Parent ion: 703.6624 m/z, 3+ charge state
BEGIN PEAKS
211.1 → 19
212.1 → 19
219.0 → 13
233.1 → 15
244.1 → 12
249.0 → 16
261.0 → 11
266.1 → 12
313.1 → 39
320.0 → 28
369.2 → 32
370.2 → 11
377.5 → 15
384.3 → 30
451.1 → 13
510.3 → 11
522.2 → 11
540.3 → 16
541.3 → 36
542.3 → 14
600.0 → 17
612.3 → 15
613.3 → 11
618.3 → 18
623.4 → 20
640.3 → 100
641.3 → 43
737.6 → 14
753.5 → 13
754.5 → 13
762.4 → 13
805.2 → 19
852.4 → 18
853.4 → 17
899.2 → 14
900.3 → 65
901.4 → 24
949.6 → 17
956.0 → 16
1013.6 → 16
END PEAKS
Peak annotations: {"313.1": "y2 +M(ox)F", "384.3": "y3 +A", "540.3": "y5 +GV", "641.3": "y6 +T", "852.4": "y8 +PN", "266.1": "b3 +AGH", "541.3": "b5 +FQ", "640.3": "b6 +V", "369.2": "b7^2+ +P", "900.3": "b8 +Y", "1013.6": "b9 +L", "899.2": "b17^2+", "623.4": "b6-NH3 or y6-H2O", "542.3": "b5 iso1", "901.4": "b8 iso1"}
Putative peptide: AGHFQVPYLEDPNTGVAM(ox)F
Estimated confidence: 99%
Calculated monoisotopic mass: 2107.9673 Da | Precursor error: -0.9 ppm | Explained intensity: 56% | Observed mass: 2107.965 Da

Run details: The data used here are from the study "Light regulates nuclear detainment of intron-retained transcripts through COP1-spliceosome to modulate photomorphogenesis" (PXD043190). The material is from Arabidopsis thaliana. The sample: genotype: DCS6 overexpression (YFP tag); treatment: immunoprecipitation bait DCS6 (YFP tag). Proteolysis was carried out with trypsin. Measured on Orbitrap Fusion (HCD). MS2 resolution: low (0.5 m/z tolerance).